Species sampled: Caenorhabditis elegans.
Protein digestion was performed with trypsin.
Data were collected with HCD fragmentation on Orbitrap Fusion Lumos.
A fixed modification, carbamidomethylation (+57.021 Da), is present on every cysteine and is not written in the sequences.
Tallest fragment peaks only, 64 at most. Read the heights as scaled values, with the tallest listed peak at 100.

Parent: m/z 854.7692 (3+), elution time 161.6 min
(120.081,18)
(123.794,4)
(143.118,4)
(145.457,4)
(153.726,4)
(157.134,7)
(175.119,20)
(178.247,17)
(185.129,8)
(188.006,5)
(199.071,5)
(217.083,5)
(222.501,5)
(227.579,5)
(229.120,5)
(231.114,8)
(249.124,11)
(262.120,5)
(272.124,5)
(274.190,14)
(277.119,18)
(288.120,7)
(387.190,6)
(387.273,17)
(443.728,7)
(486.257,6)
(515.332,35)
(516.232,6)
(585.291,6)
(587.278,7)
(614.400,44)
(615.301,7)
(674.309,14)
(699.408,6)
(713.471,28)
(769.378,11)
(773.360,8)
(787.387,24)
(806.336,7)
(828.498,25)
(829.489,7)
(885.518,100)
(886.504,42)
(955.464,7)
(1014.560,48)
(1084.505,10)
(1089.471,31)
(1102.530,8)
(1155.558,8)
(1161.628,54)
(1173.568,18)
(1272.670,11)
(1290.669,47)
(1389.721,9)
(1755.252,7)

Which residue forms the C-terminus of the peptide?
Arginine (R).

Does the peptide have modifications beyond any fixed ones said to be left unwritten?
None.

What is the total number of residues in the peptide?
The peptide has 24 residues.

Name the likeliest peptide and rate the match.
1. LASSEEGIVSEAVEFEGDVVQIVR (99%)

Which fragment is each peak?
- F immonium, 120.081
- a2, 157.134
- y1, 175.119
- b2, 185.129
- int SE-18, 199.071
- int SE, 217.083
- int VE, 229.120
- int EF-28, 249.124
- int GDV, 272.124
- y2, 274.190
- int EF, 277.119
- int SEA, 288.120
- int VSEA, 387.190
- y3, 387.273
- y4, 515.332
- y5, 614.400
- y6, 713.471
- b8-18, 769.378
- b8, 787.387
- y7, 828.498
- y8, 885.518
- y9, 1014.560
- b11, 1102.530
- b12-18, 1155.558
- y10, 1161.628
- b12, 1173.568
- y11-18, 1272.670
- y11, 1290.669

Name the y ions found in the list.
y1, y2, y3, y4, y5, y6, y7, y8, y9, y10 and y11.